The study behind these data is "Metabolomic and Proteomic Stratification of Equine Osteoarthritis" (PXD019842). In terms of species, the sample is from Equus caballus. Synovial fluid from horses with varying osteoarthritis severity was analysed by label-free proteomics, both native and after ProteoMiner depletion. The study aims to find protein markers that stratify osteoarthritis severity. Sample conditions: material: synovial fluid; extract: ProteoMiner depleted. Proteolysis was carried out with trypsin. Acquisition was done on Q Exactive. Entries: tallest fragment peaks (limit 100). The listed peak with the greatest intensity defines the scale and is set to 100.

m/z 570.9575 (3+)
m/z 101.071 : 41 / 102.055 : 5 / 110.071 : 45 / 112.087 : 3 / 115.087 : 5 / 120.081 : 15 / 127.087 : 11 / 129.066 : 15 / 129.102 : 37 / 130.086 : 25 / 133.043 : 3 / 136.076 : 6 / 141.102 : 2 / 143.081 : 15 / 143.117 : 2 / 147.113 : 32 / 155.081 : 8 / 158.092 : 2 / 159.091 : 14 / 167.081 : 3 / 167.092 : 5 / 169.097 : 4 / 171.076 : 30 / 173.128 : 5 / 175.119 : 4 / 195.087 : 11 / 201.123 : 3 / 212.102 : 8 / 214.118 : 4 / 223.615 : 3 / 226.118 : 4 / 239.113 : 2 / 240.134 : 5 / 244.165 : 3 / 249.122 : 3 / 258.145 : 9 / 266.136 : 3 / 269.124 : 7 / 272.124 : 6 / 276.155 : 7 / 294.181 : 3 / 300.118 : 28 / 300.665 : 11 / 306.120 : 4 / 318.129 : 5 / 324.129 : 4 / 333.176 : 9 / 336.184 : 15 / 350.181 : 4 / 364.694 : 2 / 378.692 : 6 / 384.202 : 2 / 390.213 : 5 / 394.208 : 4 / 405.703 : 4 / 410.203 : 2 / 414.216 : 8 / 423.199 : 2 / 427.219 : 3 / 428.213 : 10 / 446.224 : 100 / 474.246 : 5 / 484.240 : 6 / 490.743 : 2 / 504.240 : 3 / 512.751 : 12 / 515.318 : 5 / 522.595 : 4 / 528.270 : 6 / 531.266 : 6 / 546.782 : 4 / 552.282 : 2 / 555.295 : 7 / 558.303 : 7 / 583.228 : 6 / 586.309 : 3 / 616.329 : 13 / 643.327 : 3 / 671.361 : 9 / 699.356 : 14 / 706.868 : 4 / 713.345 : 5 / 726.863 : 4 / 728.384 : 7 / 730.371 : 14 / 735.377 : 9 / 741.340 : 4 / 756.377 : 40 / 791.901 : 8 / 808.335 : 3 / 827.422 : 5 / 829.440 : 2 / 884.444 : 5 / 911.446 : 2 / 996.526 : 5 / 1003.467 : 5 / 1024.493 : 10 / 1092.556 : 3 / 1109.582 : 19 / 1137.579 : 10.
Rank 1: GAP[Oxidation]GFRGPAGPNGLP[Oxidation]GEK 75%; GAPGFRGP[Oxidation]AGPNGLP[Oxidation]GEK 10%
The site of the modification is ambiguous.
Species: Equus caballus
Ions assigned for the leading candidate: [(101.071, "a2"), (102.055, "E immonium"), (112.087, "R-NH3 immonium"), (120.081, "F immonium"), (127.087, "internal GP-CO"), (129.066, "b2"), (129.102, "y1-H2O"), (130.086, "y1-NH3"), (141.102, "internal PA-CO"), (143.081, "internal P[Oxidation]G-CO"), (147.113, "y1"), (155.081, "internal GP"), (167.092, "y3++"), (169.097, "internal PA"), (171.076, "internal P[Oxidation]G"), (212.102, "internal PN"), (214.118, "a3"), (223.615, "y4++"), (226.118, "internal GPA"), (258.145, "y2-H2O"), (269.124, "internal GPN"), (276.155, "y2"), (300.118, "internal P[Oxidation]GE"), (333.176, "y3"), (378.692, "b8++"), (428.213, "y4-H2O"), (446.224, "y4"), (474.246, "internal P[Oxidation]GFR"), (528.270, "y16+++"), (531.266, "internal P[Oxidation]GFRG"), (616.329, "y6"), (706.868, "y14++"), (713.345, "y7-NH3"), (726.863, "y15-NH3++"), (728.384, "a8"), (730.371, "y7"), (735.377, "y15++"), (756.377, "b8"), (791.901, "y16++"), (827.422, "b9"), (884.444, "b10")]